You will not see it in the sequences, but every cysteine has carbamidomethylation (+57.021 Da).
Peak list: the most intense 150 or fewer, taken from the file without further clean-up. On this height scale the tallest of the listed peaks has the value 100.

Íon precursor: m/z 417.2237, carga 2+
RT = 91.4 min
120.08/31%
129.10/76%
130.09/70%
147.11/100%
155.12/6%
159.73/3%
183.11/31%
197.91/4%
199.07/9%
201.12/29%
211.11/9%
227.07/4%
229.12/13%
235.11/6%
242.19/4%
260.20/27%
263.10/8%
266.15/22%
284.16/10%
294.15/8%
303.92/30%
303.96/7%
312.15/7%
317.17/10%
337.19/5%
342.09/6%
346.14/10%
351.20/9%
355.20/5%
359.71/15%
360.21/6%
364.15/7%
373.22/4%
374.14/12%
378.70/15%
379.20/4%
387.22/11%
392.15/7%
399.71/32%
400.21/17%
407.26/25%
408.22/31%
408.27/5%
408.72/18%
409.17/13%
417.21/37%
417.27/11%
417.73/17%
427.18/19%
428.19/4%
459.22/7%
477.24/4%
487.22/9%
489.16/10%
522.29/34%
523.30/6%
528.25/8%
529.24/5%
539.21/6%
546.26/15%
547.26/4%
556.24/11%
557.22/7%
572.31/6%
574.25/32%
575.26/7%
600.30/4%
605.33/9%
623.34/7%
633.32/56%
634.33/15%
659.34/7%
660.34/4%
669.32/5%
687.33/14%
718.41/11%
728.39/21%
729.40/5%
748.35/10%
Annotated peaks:
| m/z | ion |
|---|---|
| 147.11 | y1 |
| 260.20 | y2 |
| 407.26 | y3 |
| 623.34 | y5 |
| 211.11 | b2 |
| 427.18 | b4 |
| 574.25 | b5 |
| 687.33 | b6 |
| 129.10 | y1-H2O |
| 130.09 | y1-NH3 |
| 242.19 | y2-H2O |
| 605.33 | y5-H2O |
| 409.17 | b4-H2O |
| 556.24 | b5-H2O |
| 557.22 | b5-NH3 |
| 669.32 | b6-H2O |
| 183.11 | a2 |
| 312.15 | a3 |
| 546.26 | a5 |
| 659.34 | a6 |
| 408.22 | precursor-H2O++ |
| 201.12 | int. VE-CO |
| 229.12 | int. VE |
| 235.11 | int. SF |
| 346.14 | int. ESF-H2O |
| 364.15 | int. ESF |
| 477.24 | int. ESFL |
| 120.08 | imm F |
| 408.27 | y3 isotope |
| 408.72 | precursor-H2O++ isotope |
| 428.19 | b4 isotope |
| 547.26 | a5 isotope |
Ranking:
1) (pyro)-QVESFLK - fairly high
Molecular formula: C39H60N8O12
Calculated mass: 832.4331 Da
Mass error: -0.3 ppm
Bond coverage: 4 of 6
Protein's organism: Mus musculus
Precursor neutral mass: 832.433 Da

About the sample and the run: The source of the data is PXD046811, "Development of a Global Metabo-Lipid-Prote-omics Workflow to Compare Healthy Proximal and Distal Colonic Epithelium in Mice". The biological material was derived from Mus musculus. Sample conditions: genotype: wild type; health: healthy. Peptides were produced with trypsin as the protease. These are HCD spectra acquired on Q Exactive HF-X.